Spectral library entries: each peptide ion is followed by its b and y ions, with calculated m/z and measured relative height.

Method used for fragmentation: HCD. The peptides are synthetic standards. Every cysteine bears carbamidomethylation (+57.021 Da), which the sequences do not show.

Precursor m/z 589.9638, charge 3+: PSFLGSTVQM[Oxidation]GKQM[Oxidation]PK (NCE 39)
(147.113;77) y1
(185.092;96) b2
(244.166;100) y2
(332.160;46) b3
(391.201;19) y3
(445.245;8) b4
(490.239;13) y8++
(519.260;20) y4
(589.298;9) b6
(590.297;56) y10++
(647.354;9) y5
(662.323;13) y12++
(689.345;10) b13++
(690.346;11) b7
(704.376;32) y6
(851.411;20) y7
(979.470;13) y8

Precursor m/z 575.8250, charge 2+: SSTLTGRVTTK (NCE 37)
(147.113;47) y1
(175.071;14) b2
(248.160;17) y2
(276.119;9) b3
(349.208;9) y3
(438.269;12) y8++
(488.793;22) y9++
(532.309;16) y10++
(661.399;36) y6
(762.447;100) y7
(875.531;50) y8
(976.579;32) y9

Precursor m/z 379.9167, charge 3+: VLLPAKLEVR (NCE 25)
(175.119;1) y1
(213.160;21) b2
(258.661;1) y4++
(274.187;8) y2
(322.708;3) y5++
(326.244;1) b3
(358.227;4) y6++
(403.230;3) y3
(406.753;100) y7++
(463.295;57) y8++
(516.314;9) y4
(519.837;10) y9++
(644.409;9) y5
(715.446;11) y6
(812.499;10) y7

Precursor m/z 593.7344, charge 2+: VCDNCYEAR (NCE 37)
(175.119;34) y1
(246.156;74) y2
(260.106;24) b2
(349.650;2) y5++
(375.133;5) b3
(375.199;33) y3
(406.671;1) y6++
(489.176;2) b4
(538.262;39) y4
(544.200;3) y8++
(649.207;1) b5
(698.293;36) y5
(812.336;74) y6
(927.362;100) y7
(1087.393;42) y8

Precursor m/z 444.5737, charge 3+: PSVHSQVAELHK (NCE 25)
(147.113;100) y1
(185.092;6) b2
(211.113;7) b4++
(284.172;22) y2
(318.659;47) b6++
(368.193;40) b7++
(397.256;21) y3
(403.711;11) b8++
(421.219;25) b4
(456.251;9) y8++
(468.233;20) b9++
(524.775;28) b10++
(524.780;28) y9++
(526.298;27) y4
(574.315;34) y10++
(593.304;40) b11++
(597.336;81) y5
(617.831;78) y11++
(636.310;24) b6
(696.404;37) y6
(911.495;11) y8
(935.458;7) b9
(1048.542;10) b10
(1048.553;10) y9

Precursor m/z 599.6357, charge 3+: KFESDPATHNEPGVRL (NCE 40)
(132.102;1) y1
(271.176;10) y5++
(276.171;7) b2
(288.203;5) y2
(352.666;1) b6++
(387.271;2) y3
(388.185;3) b7++
(405.213;7) b3
(444.293;6) y4
(461.249;23) y8++
(492.245;1) b4
(511.773;9) y9++
(541.346;100) y5
(547.291;5) y10++
(564.259;3) b10++
(595.817;37) y11++
(607.272;24) b5
(628.781;1) b11++
(653.331;4) y12++
(670.388;19) y6
(696.847;3) y13++
(761.368;3) y14++
(775.362;4) b7
(784.431;51) y7
(834.902;2) y15++
(876.410;6) b8
(921.490;25) y8
(1022.538;15) y9
(1093.575;7) y10
(1190.628;12) y11

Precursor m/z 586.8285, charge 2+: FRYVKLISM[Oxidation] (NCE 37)
(166.053;57) y1
(253.085;100) y2
(304.177;13) b2
(304.178;13) y5++
(347.705;4) b5++
(366.169;6) y3
(404.247;41) b6++
(460.789;11) b7++
(467.240;8) b3
(479.253;1) y4
(504.305;7) b8++
(566.309;25) b4
(607.348;3) y5
(694.404;82) b5
(807.488;74) b6
(869.480;1) y7
(920.572;29) b7
(1007.604;4) b8

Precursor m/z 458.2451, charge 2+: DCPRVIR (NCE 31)
(175.119;22) y1
(276.065;7) b2
(288.203;2) y2
(320.716;10) y5++
(387.271;3) y3
(400.732;100) y6++
(529.219;2) b4
(628.287;3) b5
(741.371;7) b6